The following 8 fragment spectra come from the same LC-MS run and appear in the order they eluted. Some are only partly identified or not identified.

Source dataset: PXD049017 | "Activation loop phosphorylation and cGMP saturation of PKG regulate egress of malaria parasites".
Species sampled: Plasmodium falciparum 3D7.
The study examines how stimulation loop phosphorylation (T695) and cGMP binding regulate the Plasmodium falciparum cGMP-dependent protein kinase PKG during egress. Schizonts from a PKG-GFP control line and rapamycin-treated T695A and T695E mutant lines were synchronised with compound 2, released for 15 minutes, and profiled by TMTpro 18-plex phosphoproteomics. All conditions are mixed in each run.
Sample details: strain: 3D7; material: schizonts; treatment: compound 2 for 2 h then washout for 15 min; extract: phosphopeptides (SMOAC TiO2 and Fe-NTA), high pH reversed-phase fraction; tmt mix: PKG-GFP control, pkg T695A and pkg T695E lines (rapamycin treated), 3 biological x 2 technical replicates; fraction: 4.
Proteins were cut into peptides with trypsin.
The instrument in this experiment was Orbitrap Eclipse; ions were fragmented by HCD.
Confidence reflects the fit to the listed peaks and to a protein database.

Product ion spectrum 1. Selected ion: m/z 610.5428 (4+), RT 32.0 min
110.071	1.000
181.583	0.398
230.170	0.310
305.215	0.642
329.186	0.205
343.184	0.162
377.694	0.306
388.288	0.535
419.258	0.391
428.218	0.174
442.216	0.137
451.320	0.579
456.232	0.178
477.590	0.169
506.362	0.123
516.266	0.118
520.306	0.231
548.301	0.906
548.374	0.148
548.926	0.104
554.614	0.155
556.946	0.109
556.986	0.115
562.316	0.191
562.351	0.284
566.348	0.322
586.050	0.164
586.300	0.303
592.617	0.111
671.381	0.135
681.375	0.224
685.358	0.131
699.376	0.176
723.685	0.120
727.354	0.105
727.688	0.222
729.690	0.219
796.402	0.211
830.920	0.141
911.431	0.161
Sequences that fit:
* [TMTpro]-NEHS[Phospho]EK[TMTpro]DDDDDK[TMTpro]	99%
Theoretical neutral mass: 2438.1420 Da
From protein: Trs120/TRAPPC9 first Ig-like domain-containing protein (PF3D7_0719900, Q8IBQ3)
Precursor neutral mass: 2438.142 Da
Fragment assignments:
110.071	1.000 "H immonium"
181.583	0.398 "unknown"
230.170	0.310 "unknown"
305.215	0.642 "intact tag"
329.186	0.205 "unknown"
343.184	0.162 "b3(2+)"
377.694	0.306 "b4-H3PO4(2+)"
388.288	0.535 "unknown"
419.258	0.391 "b1"
428.218	0.174 "unknown"
442.216	0.137 "b5-H3PO4(2+)"
451.320	0.579 "y1"
456.232	0.178 "unknown"
477.590	0.169 "unknown"
506.362	0.123 "unknown"
516.266	0.118 "unknown"
520.306	0.231 "a2"
548.301	0.906 "b2"
548.374	0.148 "unknown"
548.926	0.104 "unknown"
554.614	0.155 "unknown"
556.946	0.109 "unknown"
556.986	0.115 "unknown"
562.316	0.191 "unknown"
562.351	0.284 "int(EK[TMTpro])"
566.348	0.322 "y2"
586.050	0.164 "parent-H3PO4(4+)"
586.300	0.303 "parent-H3PO4(4+) iso1"
592.617	0.111 "unknown"
671.381	0.135 "unknown"
681.375	0.224 "y3"
685.358	0.131 "b3"
699.376	0.176 "unknown"
723.685	0.120 "unknown"
727.354	0.105 "unknown"
727.688	0.222 "unknown"
729.690	0.219 "unknown"
796.402	0.211 "y4"
830.920	0.141 "unknown"
911.431	0.161 "y5"

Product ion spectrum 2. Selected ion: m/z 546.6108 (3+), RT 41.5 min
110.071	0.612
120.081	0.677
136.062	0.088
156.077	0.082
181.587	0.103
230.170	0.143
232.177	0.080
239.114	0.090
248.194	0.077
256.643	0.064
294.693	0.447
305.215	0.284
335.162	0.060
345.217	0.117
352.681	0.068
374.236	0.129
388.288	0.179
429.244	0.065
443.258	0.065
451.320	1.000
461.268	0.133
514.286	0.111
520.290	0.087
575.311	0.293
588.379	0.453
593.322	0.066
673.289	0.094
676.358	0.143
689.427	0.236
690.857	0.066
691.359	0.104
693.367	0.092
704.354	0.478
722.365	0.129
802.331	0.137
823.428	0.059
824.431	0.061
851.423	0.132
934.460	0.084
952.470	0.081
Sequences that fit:
* [TMTpro]-S[Phospho]SNEFTHK[TMTpro]	85%
* [TMTpro]-SS[Phospho]NEFTHK[TMTpro]	10%
The site of the modification is ambiguous.
Theoretical neutral mass: 1636.8107 Da
From protein: P-type ATPase, putative (PF3D7_0319000, O77368)
Precursor neutral mass: 1636.811 Da
Fragment assignments (top candidate):
110.071	0.612 "H immonium"
120.081	0.677 "F immonium"
136.062	0.088 "unknown"
156.077	0.082 "unknown"
181.587	0.103 "unknown"
230.170	0.143 "unknown"
232.177	0.080 "unknown"
239.114	0.090 "int(TH)"
248.194	0.077 "unknown"
256.643	0.064 "unknown"
294.693	0.447 "y2(2+)"
305.215	0.284 "intact tag"
335.162	0.060 "unknown"
345.217	0.117 "y3(2+)"
352.681	0.068 "unknown"
374.236	0.129 "unknown"
388.288	0.179 "unknown"
429.244	0.065 "unknown"
443.258	0.065 "unknown"
451.320	1.000 "y1"
461.268	0.133 "b2-H3PO4"
514.286	0.111 "unknown"
520.290	0.087 "unknown"
575.311	0.293 "b3-H3PO4"
588.379	0.453 "y2"
593.322	0.066 "unknown"
673.289	0.094 "b3"
676.358	0.143 "unknown"
689.427	0.236 "y3"
690.857	0.066 "unknown"
691.359	0.104 "unknown"
693.367	0.092 "unknown"
704.354	0.478 "b4-H3PO4"
722.365	0.129 "unknown"
802.331	0.137 "b4"
823.428	0.059 "unknown"
824.431	0.061 "unknown"
851.423	0.132 "b5-H3PO4"
934.460	0.084 "unknown"
952.470	0.081 "b6-H3PO4"

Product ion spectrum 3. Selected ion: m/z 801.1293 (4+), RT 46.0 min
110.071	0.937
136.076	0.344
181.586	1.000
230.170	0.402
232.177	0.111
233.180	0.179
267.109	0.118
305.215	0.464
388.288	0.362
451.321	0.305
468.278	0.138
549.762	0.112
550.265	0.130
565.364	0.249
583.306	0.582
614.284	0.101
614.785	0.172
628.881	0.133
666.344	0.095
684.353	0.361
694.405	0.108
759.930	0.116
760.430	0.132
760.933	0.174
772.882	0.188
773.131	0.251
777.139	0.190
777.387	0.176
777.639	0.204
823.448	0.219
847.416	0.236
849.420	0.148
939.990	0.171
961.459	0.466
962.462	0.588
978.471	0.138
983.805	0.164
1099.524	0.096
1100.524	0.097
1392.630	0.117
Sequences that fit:
* [TMTpro]-YDTYNHEENDGS[Phospho]HK[TMTpro]EENK[TMTpro]	99%
Theoretical neutral mass: 3200.4870 Da
From protein: Putative E3 ubiquitin-protein ligase protein PFF1365c (PFF1365c, C6KTB7)
Precursor neutral mass: 3200.488 Da
Fragment assignments:
110.071	0.937 "H immonium"
136.076	0.344 "Y immonium"
181.586	1.000 "unknown"
230.170	0.402 "unknown"
232.177	0.111 "unknown"
233.180	0.179 "unknown"
267.109	0.118 "int(HE)"
305.215	0.464 "intact tag"
388.288	0.362 "unknown"
451.321	0.305 "y1"
468.278	0.138 "b1"
549.762	0.112 "b6(2+)"
550.265	0.130 "b6(2+) iso1"
565.364	0.249 "y2"
583.306	0.582 "b2"
614.284	0.101 "b7(2+)"
614.785	0.172 "unknown"
628.881	0.133 "unknown"
666.344	0.095 "b3-H2O"
684.353	0.361 "b3"
694.405	0.108 "y3"
759.930	0.116 "y8-H3PO4(2+)"
760.430	0.132 "y8-H3PO4(2+) iso1"
760.933	0.174 "y8-H3PO4(2+) iso2"
772.882	0.188 "unknown"
773.131	0.251 "unknown"
777.139	0.190 "unknown"
777.387	0.176 "unknown"
777.639	0.204 "unknown"
823.448	0.219 "y4"
847.416	0.236 "b4"
849.420	0.148 "unknown"
939.990	0.171 "unknown"
961.459	0.466 "b5"
962.462	0.588 "unknown"
978.471	0.138 "unknown"
983.805	0.164 "unknown"
1099.524	0.096 "unknown"
1100.524	0.097 "unknown"
1392.630	0.117 "unknown"

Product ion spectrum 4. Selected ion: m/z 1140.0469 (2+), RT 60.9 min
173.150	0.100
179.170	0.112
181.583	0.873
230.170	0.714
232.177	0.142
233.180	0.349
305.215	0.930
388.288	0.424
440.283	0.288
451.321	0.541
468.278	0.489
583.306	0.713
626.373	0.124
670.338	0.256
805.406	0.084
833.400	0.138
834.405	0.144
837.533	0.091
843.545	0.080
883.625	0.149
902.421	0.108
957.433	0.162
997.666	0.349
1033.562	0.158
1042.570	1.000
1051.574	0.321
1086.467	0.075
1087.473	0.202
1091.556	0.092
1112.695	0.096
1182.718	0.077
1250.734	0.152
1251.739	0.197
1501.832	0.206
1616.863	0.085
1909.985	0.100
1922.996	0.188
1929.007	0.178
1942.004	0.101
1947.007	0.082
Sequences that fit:
* [TMTpro]-YDSYS[Phospho]S[Phospho]DNK[TMTpro]K[TMTpro]	99%
Theoretical neutral mass: 2278.0741 Da
From protein: AP complex subunit beta (PF3D7_0528100, Q8I3I6)
Precursor neutral mass: 2278.079 Da
Fragment assignments:
173.150	0.100 "unknown"
179.170	0.112 "unknown"
181.583	0.873 "unknown"
230.170	0.714 "unknown"
232.177	0.142 "unknown"
233.180	0.349 "unknown"
305.215	0.930 "intact tag"
388.288	0.424 "unknown"
440.283	0.288 "a1"
451.321	0.541 "y1"
468.278	0.489 "b1"
583.306	0.713 "b2"
626.373	0.124 "unknown"
670.338	0.256 "b3"
805.406	0.084 "a4"
833.400	0.138 "b4"
834.405	0.144 "b4 iso1"
837.533	0.091 "unknown"
843.545	0.080 "unknown"
883.625	0.149 "y2"
902.421	0.108 "b5-H3PO4"
957.433	0.162 "unknown"
997.666	0.349 "y3"
1033.562	0.158 "unknown"
1042.570	1.000 "unknown"
1051.574	0.321 "unknown"
1086.467	0.075 "unknown"
1087.473	0.202 "unknown"
1091.556	0.092 "unknown"
1112.695	0.096 "y4"
1182.718	0.077 "unknown"
1250.734	0.152 "unknown"
1251.739	0.197 "unknown"
1501.832	0.206 "unknown"
1616.863	0.085 "unknown"
1909.985	0.100 "unknown"
1922.996	0.188 "unknown"
1929.007	0.178 "unknown"
1942.004	0.101 "unknown"
1947.007	0.082 "unknown"

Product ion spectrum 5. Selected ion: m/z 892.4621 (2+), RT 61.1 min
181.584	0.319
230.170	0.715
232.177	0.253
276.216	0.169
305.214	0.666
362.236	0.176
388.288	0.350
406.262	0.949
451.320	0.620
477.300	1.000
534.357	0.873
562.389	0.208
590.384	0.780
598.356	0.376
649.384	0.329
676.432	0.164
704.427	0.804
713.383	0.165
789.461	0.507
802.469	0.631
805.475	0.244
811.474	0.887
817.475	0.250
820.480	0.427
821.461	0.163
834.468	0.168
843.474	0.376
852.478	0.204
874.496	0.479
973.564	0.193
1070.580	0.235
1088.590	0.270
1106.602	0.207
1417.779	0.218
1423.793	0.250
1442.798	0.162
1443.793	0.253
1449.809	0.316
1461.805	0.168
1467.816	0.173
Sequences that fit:
* [TMTpro]-TALNTS[Phospho]VDM[Oxidation]K[TMTpro]	98%
Theoretical neutral mass: 1782.9084 Da
From protein: Uncharacterized protein (PF3D7_1036900, A0A143ZYL5)
Precursor neutral mass: 1782.910 Da
Fragment assignments:
181.584	0.319 "unknown"
230.170	0.715 "unknown"
232.177	0.253 "unknown"
276.216	0.169 "unknown"
305.214	0.666 "intact tag"
362.236	0.176 "unknown"
388.288	0.350 "unknown"
406.262	0.949 "b1"
451.320	0.620 "y1"
477.300	1.000 "b2"
534.357	0.873 "y2-CH4SO"
562.389	0.208 "a3"
590.384	0.780 "b3"
598.356	0.376 "y2"
649.384	0.329 "y3-CH4SO"
676.432	0.164 "a4"
704.427	0.804 "b4"
713.383	0.165 "y3"
789.461	0.507 "unknown"
802.469	0.631 "unknown"
805.475	0.244 "b5"
811.474	0.887 "unknown"
817.475	0.250 "unknown"
820.480	0.427 "unknown"
821.461	0.163 "unknown"
834.468	0.168 "unknown"
843.474	0.376 "parent-H3PO4(2+)"
852.478	0.204 "unknown"
874.496	0.479 "b6-H3PO4"
973.564	0.193 "b7-H3PO4"
1070.580	0.235 "unknown"
1088.590	0.270 "b8-H3PO4"
1106.602	0.207 "unknown"
1417.779	0.218 "unknown"
1423.793	0.250 "unknown"
1442.798	0.162 "unknown"
1443.793	0.253 "unknown"
1449.809	0.316 "unknown"
1461.805	0.168 "unknown"
1467.816	0.173 "unknown"

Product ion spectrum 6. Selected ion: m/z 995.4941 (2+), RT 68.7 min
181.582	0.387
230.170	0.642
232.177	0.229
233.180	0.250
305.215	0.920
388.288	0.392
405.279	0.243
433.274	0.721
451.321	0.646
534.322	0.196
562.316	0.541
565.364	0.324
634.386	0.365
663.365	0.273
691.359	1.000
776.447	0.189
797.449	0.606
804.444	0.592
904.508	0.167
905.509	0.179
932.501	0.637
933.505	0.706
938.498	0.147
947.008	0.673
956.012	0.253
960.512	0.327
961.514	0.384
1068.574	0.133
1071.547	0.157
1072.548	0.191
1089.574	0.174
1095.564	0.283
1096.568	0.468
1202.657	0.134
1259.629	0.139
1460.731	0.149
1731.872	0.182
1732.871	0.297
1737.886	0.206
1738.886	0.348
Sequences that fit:
* [TMTpro]-QEELQYYS[Phospho]NK[TMTpro]	99%
Theoretical neutral mass: 1988.9742 Da
From protein: Uncharacterized protein (PF3D7_0704300, A0A143ZVW7)
Precursor neutral mass: 1988.974 Da
Fragment assignments:
181.582	0.387 "unknown"
230.170	0.642 "unknown"
232.177	0.229 "unknown"
233.180	0.250 "unknown"
305.215	0.920 "intact tag"
388.288	0.392 "unknown"
405.279	0.243 "a1"
433.274	0.721 "b1"
451.321	0.646 "y1"
534.322	0.196 "a2"
562.316	0.541 "b2"
565.364	0.324 "y2"
634.386	0.365 "y3-H3PO4"
663.365	0.273 "a3"
691.359	1.000 "b3"
776.447	0.189 "a4"
797.449	0.606 "y4-H3PO4"
804.444	0.592 "b4"
904.508	0.167 "a5"
905.509	0.179 "a5 iso1"
932.501	0.637 "b5"
933.505	0.706 "b5 iso1"
938.498	0.147 "unknown"
947.008	0.673 "unknown"
956.012	0.253 "unknown"
960.512	0.327 "y5-H3PO4"
961.514	0.384 "y5-H3PO4 iso1"
1068.574	0.133 "unknown"
1071.547	0.157 "unknown"
1072.548	0.191 "unknown"
1089.574	0.174 "unknown"
1095.564	0.283 "b6"
1096.568	0.468 "unknown"
1202.657	0.134 "unknown"
1259.629	0.139 "unknown"
1460.731	0.149 "unknown"
1731.872	0.182 "unknown"
1732.871	0.297 "unknown"
1737.886	0.206 "unknown"
1738.886	0.348 "unknown"

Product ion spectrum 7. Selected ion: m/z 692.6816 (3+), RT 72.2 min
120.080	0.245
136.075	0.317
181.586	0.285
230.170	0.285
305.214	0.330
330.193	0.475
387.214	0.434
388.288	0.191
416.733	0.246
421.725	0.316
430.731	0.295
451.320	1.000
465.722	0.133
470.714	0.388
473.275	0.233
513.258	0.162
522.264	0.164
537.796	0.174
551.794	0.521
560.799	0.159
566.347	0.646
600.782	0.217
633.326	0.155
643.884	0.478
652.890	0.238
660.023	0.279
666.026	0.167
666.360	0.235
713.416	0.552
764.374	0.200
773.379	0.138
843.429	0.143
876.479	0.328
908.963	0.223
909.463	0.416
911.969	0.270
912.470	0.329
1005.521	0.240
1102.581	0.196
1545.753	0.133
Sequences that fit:
* [TMTpro]-RES[Phospho]NSIEYFDK[TMTpro]	99%
Theoretical neutral mass: 2075.0222 Da
From protein: Vacuolar protein sorting-associated protein 9, putative (PF3D7_0815800, Q8IAZ5)
Precursor neutral mass: 2075.023 Da
Fragment assignments:
120.080	0.245 "F immonium"
136.075	0.317 "Y immonium"
181.586	0.285 "unknown"
230.170	0.285 "unknown"
305.214	0.330 "intact tag"
330.193	0.475 "b3-H3PO4(2+)"
387.214	0.434 "b4-H3PO4(2+)"
388.288	0.191 "unknown"
416.733	0.246 "unknown"
421.725	0.316 "unknown"
430.731	0.295 "b5-H3PO4(2+)"
451.320	1.000 "y1"
465.722	0.133 "unknown"
470.714	0.388 "b5-H2O(2+)"
473.275	0.233 "unknown"
513.258	0.162 "unknown"
522.264	0.164 "unknown"
537.796	0.174 "unknown"
551.794	0.521 "b7-H3PO4(2+)"
560.799	0.159 "unknown"
566.347	0.646 "y2"
600.782	0.217 "b7(2+)"
633.326	0.155 "b8-H3PO4(2+)"
643.884	0.478 "unknown"
652.890	0.238 "unknown"
660.023	0.279 "parent-H3PO4(3+)"
666.026	0.167 "unknown"
666.360	0.235 "unknown"
713.416	0.552 "y3"
764.374	0.200 "b10-H3PO4(2+)"
773.379	0.138 "unknown"
843.429	0.143 "unknown"
876.479	0.328 "y4"
908.963	0.223 "unknown"
909.463	0.416 "unknown"
911.969	0.270 "unknown"
912.470	0.329 "unknown"
1005.521	0.240 "y5"
1102.581	0.196 "b7-H3PO4"
1545.753	0.133 "unknown"

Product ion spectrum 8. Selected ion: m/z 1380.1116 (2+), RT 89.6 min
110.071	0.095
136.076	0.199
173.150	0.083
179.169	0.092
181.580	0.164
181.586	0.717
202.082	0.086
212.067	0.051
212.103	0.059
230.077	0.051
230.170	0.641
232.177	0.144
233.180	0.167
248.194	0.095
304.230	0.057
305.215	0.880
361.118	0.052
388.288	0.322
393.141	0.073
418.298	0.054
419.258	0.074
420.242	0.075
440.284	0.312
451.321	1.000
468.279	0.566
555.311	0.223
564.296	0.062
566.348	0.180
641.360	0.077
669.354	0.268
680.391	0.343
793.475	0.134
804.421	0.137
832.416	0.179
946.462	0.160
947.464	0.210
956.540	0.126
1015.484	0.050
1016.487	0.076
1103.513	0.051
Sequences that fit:
* [TMTpro]-YSNYNS[Phospho]SENMNDYINDK[TMTpro]	65%
* [TMTpro]-YSNYNSS[Phospho]ENMNDYINDK[TMTpro]	35%
The site of the modification is ambiguous.
From protein: Maspardin (PF3D7_1441600, Q8IL54)
Precursor neutral mass: 2758.209 Da
Fragment assignments (top candidate):
110.071	0.095 "unknown"
136.076	0.199 "Y immonium"
173.150	0.083 "unknown"
179.169	0.092 "unknown"
181.580	0.164 "unknown"
181.586	0.717 "unknown"
202.082	0.086 "int(SN)"
212.067	0.051 "unknown"
212.103	0.059 "unknown"
230.077	0.051 "int(ND)"
230.170	0.641 "unknown"
232.177	0.144 "unknown"
233.180	0.167 "unknown"
248.194	0.095 "unknown"
304.230	0.057 "unknown"
305.215	0.880 "intact tag"
361.118	0.052 "int(MND)"
388.288	0.322 "unknown"
393.141	0.073 "int(NDY)"
418.298	0.054 "unknown"
419.258	0.074 "unknown"
420.242	0.075 "unknown"
440.284	0.312 "a1"
451.321	1.000 "y1"
468.279	0.566 "b1"
555.311	0.223 "b2"
564.296	0.062 "unknown"
566.348	0.180 "y2"
641.360	0.077 "a3"
669.354	0.268 "b3"
680.391	0.343 "y3"
793.475	0.134 "y4"
804.421	0.137 "a4"
832.416	0.179 "b4"
946.462	0.160 "b5"
947.464	0.210 "unknown"
956.540	0.126 "y5"
1015.484	0.050 "b6-H3PO4"
1016.487	0.076 "unknown"
1103.513	0.051 "unknown"